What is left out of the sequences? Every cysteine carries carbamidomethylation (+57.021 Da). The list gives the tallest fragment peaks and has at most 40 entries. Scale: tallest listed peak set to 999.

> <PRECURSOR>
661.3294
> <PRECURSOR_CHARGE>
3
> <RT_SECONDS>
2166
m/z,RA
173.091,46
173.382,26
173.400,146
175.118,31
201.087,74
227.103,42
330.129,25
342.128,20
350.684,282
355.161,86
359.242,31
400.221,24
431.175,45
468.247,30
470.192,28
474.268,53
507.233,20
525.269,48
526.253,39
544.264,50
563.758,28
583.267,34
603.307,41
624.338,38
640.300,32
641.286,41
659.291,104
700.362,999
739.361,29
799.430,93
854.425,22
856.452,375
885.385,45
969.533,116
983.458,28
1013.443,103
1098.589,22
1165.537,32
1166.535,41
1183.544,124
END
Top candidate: AEETLDPEQLGVPEDAIR (0.99)
Modifications: none
Elemental formula: C84H136N22O33
Theoretical neutral mass: 1980.9640 Da
Mass error: +1.2 ppm
Intensity explained: 89%
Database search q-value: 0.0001
Stretches of unproven order: A1-E2, P7-E8, A16-I17
Ion assignments: 173.091 -> a2 | 175.118 -> y1 | 201.087 -> b2 | 227.103 -> internal PE | 330.129 -> b3 | 342.128 -> internal DPE | 350.684 -> y6(2+) | 355.161 -> internal PEQ | 359.242 -> y3 | 400.221 -> y7(2+) | 431.175 -> b4 | 468.247 -> internal PEQL | 470.192 -> internal DPEQ | 474.268 -> y4 | 525.269 -> internal PEQLG | 526.253 -> b5-H2O | 544.264 -> b5 | 603.307 -> y5 | 624.338 -> internal PEQLGV | 641.286 -> b6-H2O | 659.291 -> b6 | 700.362 -> y6 | 799.430 -> y7 | 856.452 -> y8 | 885.385 -> b8 | 969.533 -> y9 | 1013.443 -> b9 | 1165.537 -> b11-H2O | 1166.535 -> b11-NH3 | 1183.544 -> b11

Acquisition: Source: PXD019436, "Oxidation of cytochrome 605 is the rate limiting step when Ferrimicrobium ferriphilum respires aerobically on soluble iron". Biological source: Ferrimicrobium acidiphilum DSM 19497. Experimental condition: run type: fraction series; strain: DSM 19497; material: cells; fraction: basic reverse phase fraction 04. Enzyme: trypsin. The spectra come from Orbitrap Fusion, and fragmentation was by HCD.